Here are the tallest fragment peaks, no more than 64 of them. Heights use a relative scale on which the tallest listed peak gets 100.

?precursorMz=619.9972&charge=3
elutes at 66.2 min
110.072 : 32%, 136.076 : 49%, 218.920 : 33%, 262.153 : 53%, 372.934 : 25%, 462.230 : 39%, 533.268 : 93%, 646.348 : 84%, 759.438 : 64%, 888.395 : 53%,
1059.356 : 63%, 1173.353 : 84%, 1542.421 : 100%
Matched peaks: {"y2 +SR": 262.153, "y4 +AE": 462.230, "y5 +A": 533.268, "y6 +I": 646.348, "y7 +L": 759.438, "H immonium": 110.072, "Y immonium": 136.076}
What it could be:
  ETHYLGDAIVLIAAESR (prob. 0.90)
Mods: none; Chemical formula: C82H132N22O27; Calculated monoisotopic mass: 1856.9632 Da; Mass error: +3.5 ppm; Backbone bonds with an ion: 5 of 16; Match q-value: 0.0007; Order not fixed by the main ion series: E1-V10, A14-E15, S16-R17

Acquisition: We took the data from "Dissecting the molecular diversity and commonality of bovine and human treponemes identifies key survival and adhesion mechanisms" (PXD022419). Recorded for this sample: material: cell pellet. enzyme=trypsin. The mass spectrometer used for acquisition was Q Exactive.